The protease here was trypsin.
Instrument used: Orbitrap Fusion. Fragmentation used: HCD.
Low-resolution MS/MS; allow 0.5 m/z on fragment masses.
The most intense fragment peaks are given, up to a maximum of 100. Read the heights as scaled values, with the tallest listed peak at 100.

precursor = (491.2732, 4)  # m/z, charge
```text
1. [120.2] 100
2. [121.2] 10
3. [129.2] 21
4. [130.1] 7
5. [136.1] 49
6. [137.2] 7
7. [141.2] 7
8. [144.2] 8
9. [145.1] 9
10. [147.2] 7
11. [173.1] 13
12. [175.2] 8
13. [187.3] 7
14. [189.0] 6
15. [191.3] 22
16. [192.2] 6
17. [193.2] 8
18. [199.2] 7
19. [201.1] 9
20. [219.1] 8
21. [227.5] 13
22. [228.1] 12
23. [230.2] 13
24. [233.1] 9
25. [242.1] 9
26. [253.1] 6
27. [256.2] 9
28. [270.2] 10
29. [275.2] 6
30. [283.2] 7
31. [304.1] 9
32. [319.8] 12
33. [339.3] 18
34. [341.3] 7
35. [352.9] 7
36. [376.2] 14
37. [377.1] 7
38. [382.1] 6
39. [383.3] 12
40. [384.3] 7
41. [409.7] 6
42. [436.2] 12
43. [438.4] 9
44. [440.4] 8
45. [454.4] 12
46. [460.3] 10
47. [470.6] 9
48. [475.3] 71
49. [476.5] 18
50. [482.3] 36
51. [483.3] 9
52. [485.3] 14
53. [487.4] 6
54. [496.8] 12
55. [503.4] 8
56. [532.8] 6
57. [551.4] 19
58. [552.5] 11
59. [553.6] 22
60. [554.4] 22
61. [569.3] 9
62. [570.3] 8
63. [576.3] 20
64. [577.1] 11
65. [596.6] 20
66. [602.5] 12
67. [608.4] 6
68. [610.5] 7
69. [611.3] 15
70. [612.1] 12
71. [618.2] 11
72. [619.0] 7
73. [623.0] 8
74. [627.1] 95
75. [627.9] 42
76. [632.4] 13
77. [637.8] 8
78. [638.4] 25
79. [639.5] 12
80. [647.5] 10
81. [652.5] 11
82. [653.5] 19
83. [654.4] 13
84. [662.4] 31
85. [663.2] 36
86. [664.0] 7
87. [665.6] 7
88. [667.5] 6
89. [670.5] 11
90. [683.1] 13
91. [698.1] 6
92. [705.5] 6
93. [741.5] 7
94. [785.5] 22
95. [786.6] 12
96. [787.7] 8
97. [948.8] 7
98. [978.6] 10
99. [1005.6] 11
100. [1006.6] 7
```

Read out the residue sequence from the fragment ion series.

The precursor at m/z 491.2732 with charge 4+ has a neutral mass of 1961.064 Da.

The y series goes from the C-terminus, and its starting value is water plus a proton (19.018):
y1 147.2: +128.2 = K/Q
y2 275.2: +128.0 = K/Q
y3 376.2: +101.0 = T
y4 475.3: +99.1 = V
y5 638.4: +163.1 = Y
y6 785.5: +147.1 = F
y8 1005.6: +220.1 = tentatively G + Y, order unknown
How far from the last y ion to MH+? 956.5 = a gap, not read here

Stepping through the b ions from the N-terminus, beginning from a proton (1.007):
b2 270.2: +269.2 = tentatively L/I + R, order unknown
b3 383.3: +113.1 = L/I
b4 482.3: +99.0 = V
b5 569.3: +87.0 = S
b6 670.5: +101.2 = T
b7 741.5: +71.0 = A

Between the cleavages of b 741.5 and y 1005.6, by the precursor mass: 216.0 = tentatively D + T, or E + S, order unknown

Sequence with mass gaps: [269.2]LVSTA[216.0][220.1]FYVT(K/Q)(K/Q). I and L are not distinguished.

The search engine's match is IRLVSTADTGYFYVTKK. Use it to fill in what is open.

IR accounts for the 269.2 gap (calc. 269.185).
DT accounts for the 216.0 gap (calc. 216.075).
GY accounts for the 220.1 gap (calc. 220.085).
Calculated mass 1961.062 Da; observed 1961.064 Da.

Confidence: 0.99
Peaks accounted for:
120.2,F immonium
475.3,y4
136.1,Y immonium
663.2,b12(2+)
482.3,b4
638.4,y5
785.5,y6
476.5,y4 isotope
611.3,y10(2+)
376.2,y3
383.3,b3
639.5,y5 isotope
454.4,a4
319.8,y5(2+)
786.6,y6 isotope
1005.6,y8
670.5,b6
270.2,b2
242.1,a2 or b4(2+)
569.3,b5
483.3,b4 isotope
503.4,y8(2+)
1006.6,y8 isotope
741.5,b7
147.2,y1
275.2,y2